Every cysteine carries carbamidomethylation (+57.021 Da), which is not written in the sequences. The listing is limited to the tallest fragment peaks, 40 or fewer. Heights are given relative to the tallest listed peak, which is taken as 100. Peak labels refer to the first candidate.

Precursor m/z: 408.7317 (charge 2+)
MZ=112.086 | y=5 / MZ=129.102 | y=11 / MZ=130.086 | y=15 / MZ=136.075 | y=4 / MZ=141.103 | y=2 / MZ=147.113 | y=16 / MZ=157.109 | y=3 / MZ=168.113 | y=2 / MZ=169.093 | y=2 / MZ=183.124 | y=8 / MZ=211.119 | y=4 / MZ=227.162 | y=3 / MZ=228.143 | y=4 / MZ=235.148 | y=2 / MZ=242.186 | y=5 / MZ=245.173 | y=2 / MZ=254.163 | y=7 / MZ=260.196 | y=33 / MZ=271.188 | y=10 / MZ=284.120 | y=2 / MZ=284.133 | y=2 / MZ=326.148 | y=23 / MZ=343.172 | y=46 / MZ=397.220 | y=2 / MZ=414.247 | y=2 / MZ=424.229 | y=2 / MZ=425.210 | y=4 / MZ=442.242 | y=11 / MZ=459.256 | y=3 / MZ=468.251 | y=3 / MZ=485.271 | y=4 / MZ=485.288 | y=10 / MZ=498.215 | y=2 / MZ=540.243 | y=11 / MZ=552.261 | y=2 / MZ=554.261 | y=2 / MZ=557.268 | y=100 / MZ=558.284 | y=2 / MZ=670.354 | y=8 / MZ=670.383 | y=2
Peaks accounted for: 147.11: y1 +K; 260.20: y2 +I; 228.14: b2 +RA; 343.17: b3 +D; 442.24: b4 +V; 557.27: b5 +D; 670.35: b6 +I; 129.10: y1-H2O; 130.09: y1-NH3; 242.19: y2-H2O; 211.12: b2-NH3; 326.15: b3-NH3; 424.23: b4-H2O; 425.21: b4-NH3; 540.24: b5-NH3; 414.25: a4; 112.09: imm. R-NH3
Peptide: RADVDIK (0.99)
Mods: none
Formula: C34H61N11O12
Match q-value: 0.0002
Measured neutral mass: 815.449 Da

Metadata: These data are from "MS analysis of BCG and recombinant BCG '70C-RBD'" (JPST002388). The study checks expression of a recombinant fusion protein (MPB70 C-terminal region with the SARS-CoV-2 spike receptor-binding domain) in Mycobacterium bovis BCG. Culture filtrate and cell lysate of parental BCG and recombinant BCG 70C-RBD were separated by SDS-PAGE, and bands near 40 and 60 kDa were analysed by LC-MS/MS. Conditions of this sample: organism: Mycobacterium bovis BCG; medium: Sauton medium; extract: SDS-PAGE gel band, in-gel trypsin digest. Digestion was done with trypsin. Tandem mass spectra were obtained on TripleTOF 5600.